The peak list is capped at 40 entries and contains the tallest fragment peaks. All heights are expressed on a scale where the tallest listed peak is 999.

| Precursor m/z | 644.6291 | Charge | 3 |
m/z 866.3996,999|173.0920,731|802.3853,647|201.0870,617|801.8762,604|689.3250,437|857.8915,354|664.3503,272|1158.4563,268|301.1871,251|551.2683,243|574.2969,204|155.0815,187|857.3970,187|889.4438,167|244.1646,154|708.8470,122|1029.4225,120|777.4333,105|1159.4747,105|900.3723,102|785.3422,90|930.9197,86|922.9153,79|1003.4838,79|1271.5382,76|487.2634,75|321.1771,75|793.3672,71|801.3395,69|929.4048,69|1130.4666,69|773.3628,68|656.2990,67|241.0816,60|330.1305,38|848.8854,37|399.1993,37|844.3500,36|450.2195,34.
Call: AEEGEREQNSLDSWGPK
Assignment confidence: confident, 99%
Intensity explained: 78%
Bond coverage: 14 of 16
Protein match: Integrin alpha-IIb (ITGA2B, P08514)
Protein's organism: Homo sapiens
Precursor neutral mass: 1930.865 Da
Fragment assignments: 866.3996 y15²⁺; 173.0920 a2; 802.3853 y14²⁺+i; 201.0870 b2; 801.8762 y14²⁺; 689.3250 y6; 857.8915 y15-NH3²⁺; 301.1871 y3; 574.2969 y5; 155.0815 internal GP; 857.3970 y15-H2O²⁺; 889.4438 y8; 244.1646 y2; 708.8470 y12²⁺; 930.9197 y16²⁺; 1003.4838 y9; 487.2634 y4; 793.3672 y14-NH3²⁺; 801.3395 b7; 929.4048 b8; 1130.4666 b10; 773.3628 y13²⁺; 330.1305 b3

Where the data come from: The sample under study is from Homo sapiens. Experimental condition: material: peripheral blood mononuclear cell nuclear extract; treatment: none (nuclear proteome); extract: nuclear extract, FASP digest; method: label-free, SAX fractionation; fraction: SAX pH 3. Fragmentation | HCD.